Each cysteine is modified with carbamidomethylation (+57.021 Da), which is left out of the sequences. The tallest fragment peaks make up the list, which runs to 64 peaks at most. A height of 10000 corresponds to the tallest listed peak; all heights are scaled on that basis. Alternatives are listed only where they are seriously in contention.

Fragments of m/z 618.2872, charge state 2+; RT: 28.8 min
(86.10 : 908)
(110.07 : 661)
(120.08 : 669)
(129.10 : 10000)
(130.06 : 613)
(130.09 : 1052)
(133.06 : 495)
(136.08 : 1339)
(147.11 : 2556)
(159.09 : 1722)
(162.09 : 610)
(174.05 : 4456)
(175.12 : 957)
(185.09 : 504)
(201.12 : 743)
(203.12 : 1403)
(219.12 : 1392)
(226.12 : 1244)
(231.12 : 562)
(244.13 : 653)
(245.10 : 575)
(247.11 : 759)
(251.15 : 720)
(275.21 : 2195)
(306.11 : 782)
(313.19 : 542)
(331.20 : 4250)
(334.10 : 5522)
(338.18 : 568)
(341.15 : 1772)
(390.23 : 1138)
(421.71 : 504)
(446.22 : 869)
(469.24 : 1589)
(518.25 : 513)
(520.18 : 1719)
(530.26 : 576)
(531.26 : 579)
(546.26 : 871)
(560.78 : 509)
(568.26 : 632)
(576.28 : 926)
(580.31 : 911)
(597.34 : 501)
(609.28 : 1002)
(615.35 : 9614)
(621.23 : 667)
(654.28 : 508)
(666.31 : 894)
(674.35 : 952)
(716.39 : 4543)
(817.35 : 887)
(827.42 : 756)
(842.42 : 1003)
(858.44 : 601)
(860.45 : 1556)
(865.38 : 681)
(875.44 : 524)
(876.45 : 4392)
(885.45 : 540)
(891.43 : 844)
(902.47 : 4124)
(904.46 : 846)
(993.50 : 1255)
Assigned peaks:
147.11: y1 +K
275.21: y2 +K
390.23: y3 +D
615.35: y5 +PQ
716.39: y6 +T
902.47: y7 +W
560.78: y8^2 +W(diox)
334.10: b2 +DW(diox)
520.18: b3 +W
621.23: b4 +T
129.10: y1-H2O
130.09: y1-NH3
597.34: y5-H2O
885.45: y7-NH3
306.11: a2
609.28: p-H2O^2
341.15: int PQD
469.24: int PQDK
159.09: imm W
Match: DW(diox)WTPQDKK (highly likely, 90%)
Modifications: dioxidation on W2 | Formula: C56H78N14O18 | Monoisotopic mass: 1234.5619 Da | Precursor error: -1.6 ppm | Measured neutral mass: 1234.560 Da

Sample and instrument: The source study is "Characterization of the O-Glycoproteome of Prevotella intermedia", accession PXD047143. The sample originates from Prevotella intermedia ATCC 25611 = DSM 20706. Sample conditions: strain: ATCC 25611. Enzyme: trypsin. The instrument in this experiment was Orbitrap Fusion Lumos.